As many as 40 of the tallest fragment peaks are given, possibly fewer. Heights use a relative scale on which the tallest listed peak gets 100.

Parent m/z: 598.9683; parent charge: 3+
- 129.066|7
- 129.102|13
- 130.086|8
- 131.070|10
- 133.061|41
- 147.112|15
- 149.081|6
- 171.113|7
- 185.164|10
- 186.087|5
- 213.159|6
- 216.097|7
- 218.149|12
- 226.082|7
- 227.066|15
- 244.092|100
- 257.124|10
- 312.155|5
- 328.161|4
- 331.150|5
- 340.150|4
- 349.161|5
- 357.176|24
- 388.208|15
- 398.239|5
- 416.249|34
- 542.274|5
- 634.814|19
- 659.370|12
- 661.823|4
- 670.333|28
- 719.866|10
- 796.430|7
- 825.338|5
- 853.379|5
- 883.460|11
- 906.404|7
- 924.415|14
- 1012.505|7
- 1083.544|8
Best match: DQLVAGQAESHGSVPTAK (confidence 99%)
Elemental formula: C75H123N23O28
Precursor mass error: -4.3 ppm
Share of listed intensity explained: 77%
Backbone bonds with an ion: 12 of 17
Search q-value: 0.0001
Order not shown by the fragments: D1-Q2, G6-Q7, G12-V14, P15-T16
Ion assignments:
b2 244.092
y4 416.249
y14++ 670.333
b3 357.176
y13++ 634.814
y1 147.112
b2-NH3 227.066
y1-H2O 129.102
y7 659.370
y2 218.149
y9 883.460
AGQ internal 257.124
LV-CO internal 185.164
y15++ 719.866
y11 1083.544
y1-NH3 130.086
y8 796.430
b2-H2O 226.082
AG internal 129.066
y10 1012.505
VA internal 171.113
a2 216.097
LV internal 213.159
y4-H2O 398.239
y11++ 542.274
GQ internal 186.087
b3-NH3 340.150
AGQA internal 328.161
y14-NH3++ 661.823

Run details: Sample source (organism): Marchantia polymorpha. Enzymatic digestion was performed using trypsin. How were the spectra acquired? On Orbitrap Exploris 480, using HCD.